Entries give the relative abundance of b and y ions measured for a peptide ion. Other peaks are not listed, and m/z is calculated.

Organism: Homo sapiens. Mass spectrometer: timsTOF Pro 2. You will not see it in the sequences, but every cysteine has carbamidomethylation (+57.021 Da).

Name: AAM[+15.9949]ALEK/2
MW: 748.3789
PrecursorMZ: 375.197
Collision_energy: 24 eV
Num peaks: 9
276.155 20 y2
290.117 20 b3
361.154 12 b4
389.239 14 y3
460.277 70 y4
474.238 15 b5
603.281 21 b6
607.312 100 y5
678.349 51 y6

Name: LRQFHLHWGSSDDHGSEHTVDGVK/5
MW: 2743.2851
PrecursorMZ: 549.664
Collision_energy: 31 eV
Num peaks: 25
303.203 68 y3
398.235 100 b6²⁺
398.251 79 b3
418.230 51 y4
466.764 61 b7²⁺
486.243 23 y9²⁺
514.754 45 y10²⁺
517.298 69 y5
545.319 38 b4
559.804 63 b8²⁺
588.315 65 b9²⁺
618.346 52 y6
640.797 80 y12²⁺
682.378 43 b5
732.860 37 b12²⁺
755.405 53 y7
785.342 54 y15²⁺
790.374 24 b13²⁺
795.462 39 b6
813.853 51 y16²⁺
887.414 10 b15²⁺
932.521 79 b7
971.479 35 y9
1028.501 53 y10
1165.560 9 y11

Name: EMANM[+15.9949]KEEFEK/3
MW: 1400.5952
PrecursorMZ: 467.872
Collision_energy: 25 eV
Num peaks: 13
261.090 53 b2
276.155 82 y2
405.206 78 y6²⁺
423.224 36 y3
535.745 74 y8²⁺
552.266 25 y4
571.263 71 y9²⁺
636.784 100 y10²⁺
681.309 87 y5
721.301 39 b6
809.404 8 y6
850.343 47 b7
979.386 46 b8

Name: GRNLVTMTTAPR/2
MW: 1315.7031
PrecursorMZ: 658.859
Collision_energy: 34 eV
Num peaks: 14
328.173 100 b3
343.209 94 y3
441.257 66 b4
540.325 33 b5
545.304 72 y5
641.373 14 b6
676.345 29 y6
777.392 71 y7
873.461 49 b8
876.461 63 y8
974.509 16 b9
989.545 34 y9
1045.546 73 b10
1103.588 58 y10

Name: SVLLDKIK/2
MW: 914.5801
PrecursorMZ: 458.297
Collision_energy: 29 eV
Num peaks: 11
260.197 4 y2
300.192 14 b3
388.292 11 y3
413.276 8 b4
503.319 34 y4
528.303 4 b5
616.403 100 y5
656.398 6 b6
729.487 13 y6
769.482 12 b7
828.555 8 y7

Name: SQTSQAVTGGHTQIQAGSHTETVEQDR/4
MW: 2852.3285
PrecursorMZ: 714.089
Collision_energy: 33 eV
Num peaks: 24
317.146 38 b3
404.178 37 b4
418.204 50 y3
547.247 72 y4
557.760 100 y9²⁺
665.305 60 y12²⁺
729.334 66 y13²⁺
747.363 24 y6
803.389 33 b8
849.906 61 y15²⁺
876.406 74 y7
917.432 45 b10
977.453 50 y8
989.472 9 b20²⁺
997.470 55 y18²⁺
1025.980 63 y19²⁺
1054.491 22 b11
1076.504 69 y20²⁺
1114.512 20 y9
1126.039 39 y21²⁺
1161.557 74 y22²⁺
1201.544 50 y10
1258.566 29 y11
1329.603 36 y12

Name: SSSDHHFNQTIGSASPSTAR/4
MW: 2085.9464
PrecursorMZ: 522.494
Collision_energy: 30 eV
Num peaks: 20
347.204 53 y3
434.236 62 y4
456.683 49 b8²⁺
514.189 40 b5
520.713 68 b9²⁺
524.275 37 y11²⁺
531.289 100 y5
571.237 50 b10²⁺
618.321 82 y6
627.779 7 b11²⁺
645.326 30 y13²⁺
651.248 36 b6
656.289 53 b12²⁺
689.358 33 y7
778.840 50 b15²⁺
798.317 42 b7
833.411 17 y9
912.359 35 b8
1040.418 23 b9
1141.466 34 b10

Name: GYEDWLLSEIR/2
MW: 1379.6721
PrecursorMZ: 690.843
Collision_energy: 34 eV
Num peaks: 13
288.203 17 y2
417.246 17 y3
465.162 23 b4
504.278 33 y4
617.362 92 y5
651.241 39 b5
730.446 100 y6
764.325 15 b6
877.409 14 b7
916.525 41 y7
964.441 24 b8
1031.552 35 y8
1160.595 22 y9